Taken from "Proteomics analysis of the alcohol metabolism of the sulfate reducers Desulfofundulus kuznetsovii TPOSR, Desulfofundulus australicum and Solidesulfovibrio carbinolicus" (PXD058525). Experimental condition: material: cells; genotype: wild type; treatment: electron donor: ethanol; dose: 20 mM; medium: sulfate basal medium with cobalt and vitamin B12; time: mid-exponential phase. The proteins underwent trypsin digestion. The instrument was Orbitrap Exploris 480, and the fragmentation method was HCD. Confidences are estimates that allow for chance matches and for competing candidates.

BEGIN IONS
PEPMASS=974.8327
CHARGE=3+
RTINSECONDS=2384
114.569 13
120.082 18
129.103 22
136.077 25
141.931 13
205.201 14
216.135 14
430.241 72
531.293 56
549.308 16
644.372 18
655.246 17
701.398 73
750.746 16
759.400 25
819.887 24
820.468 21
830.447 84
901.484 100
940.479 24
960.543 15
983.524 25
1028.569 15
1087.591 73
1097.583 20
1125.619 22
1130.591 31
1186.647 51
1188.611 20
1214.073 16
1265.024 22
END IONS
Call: SKYAVTGLYFYDNDVVSVAEGLTPSAR, very strong, 99%
Chemical formula: C132H200N32O43; Error: +10.8 ppm; Intensity explained: 69%; Bond coverage: 13 of 26; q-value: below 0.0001; Precursor neutral mass: 2921.476 Da; Order not shown by the fragments: S1-K2, Y3-V5, T6-L8, Y11-V15, S17-V18, P24-R27
Fragment ions:
120.08: immonium F
136.08: immonium Y
216.14: b2
430.24: y4
531.29: y5
549.31: b5
644.37: y6
701.40: y7
820.47: b8
830.45: y8
901.48: y9
983.52: b9
1087.59: y11
1130.59: b10
1186.65: y12